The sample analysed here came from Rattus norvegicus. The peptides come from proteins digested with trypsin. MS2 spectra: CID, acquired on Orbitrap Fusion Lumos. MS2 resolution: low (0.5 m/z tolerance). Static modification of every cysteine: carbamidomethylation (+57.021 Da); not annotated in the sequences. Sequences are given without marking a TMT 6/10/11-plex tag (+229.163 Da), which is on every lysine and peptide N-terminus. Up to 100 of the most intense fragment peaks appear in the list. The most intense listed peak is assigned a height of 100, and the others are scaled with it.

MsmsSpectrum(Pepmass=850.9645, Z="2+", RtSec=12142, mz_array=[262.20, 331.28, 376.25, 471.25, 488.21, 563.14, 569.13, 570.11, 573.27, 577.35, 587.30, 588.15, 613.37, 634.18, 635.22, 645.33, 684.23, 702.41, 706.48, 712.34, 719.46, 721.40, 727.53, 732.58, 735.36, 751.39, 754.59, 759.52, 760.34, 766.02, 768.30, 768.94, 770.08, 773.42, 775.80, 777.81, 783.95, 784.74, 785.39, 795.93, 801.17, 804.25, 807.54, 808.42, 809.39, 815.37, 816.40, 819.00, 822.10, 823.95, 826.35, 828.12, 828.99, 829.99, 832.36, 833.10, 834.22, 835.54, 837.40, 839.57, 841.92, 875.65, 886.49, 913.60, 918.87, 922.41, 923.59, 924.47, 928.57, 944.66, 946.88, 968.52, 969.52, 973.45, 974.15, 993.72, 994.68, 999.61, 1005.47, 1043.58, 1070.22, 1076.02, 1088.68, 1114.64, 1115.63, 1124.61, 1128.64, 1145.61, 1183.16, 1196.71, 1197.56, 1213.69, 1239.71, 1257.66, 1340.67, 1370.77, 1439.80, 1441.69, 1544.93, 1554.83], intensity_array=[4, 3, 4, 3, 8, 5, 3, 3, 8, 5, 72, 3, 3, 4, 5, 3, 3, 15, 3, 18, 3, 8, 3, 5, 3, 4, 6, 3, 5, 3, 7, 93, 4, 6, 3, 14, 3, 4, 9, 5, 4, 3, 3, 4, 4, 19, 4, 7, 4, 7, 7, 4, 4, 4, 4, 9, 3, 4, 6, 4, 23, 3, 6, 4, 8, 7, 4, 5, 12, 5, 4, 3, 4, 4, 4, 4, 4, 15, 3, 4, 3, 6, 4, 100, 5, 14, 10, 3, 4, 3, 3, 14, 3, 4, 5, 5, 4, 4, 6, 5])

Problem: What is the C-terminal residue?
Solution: Residue: arginine (R).

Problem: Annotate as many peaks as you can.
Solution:
y2 +SR: 262.20
y4 +PE: 488.21
y5 +V: 587.30
y7 +AD: 773.42
y8 +L: 886.49
y10 +EI: 1128.64
y11 +E: 1257.66
y12 +L: 1370.77
b1 +T: 331.28
b3 +LE: 573.27
b5 +EI: 815.37
b6 +L: 928.57
b8 +AD: 1114.64
b9 +V: 1213.69
b11 +PE: 1439.80
y4-NH3: 471.25
y11-H2O: 1239.71
b4 or y6: 702.41
b7 or y9: 999.61
precursor-H2O++: 841.92
y5 M+1: 588.15
b5 M+1: 816.40
b8 M+1: 1115.63

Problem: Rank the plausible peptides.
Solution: TLEEILADVPESR
Confidence in the match: very high
Other candidates: -

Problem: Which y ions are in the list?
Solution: y2, y4, y5, y7, y8, y10, y11 and y12.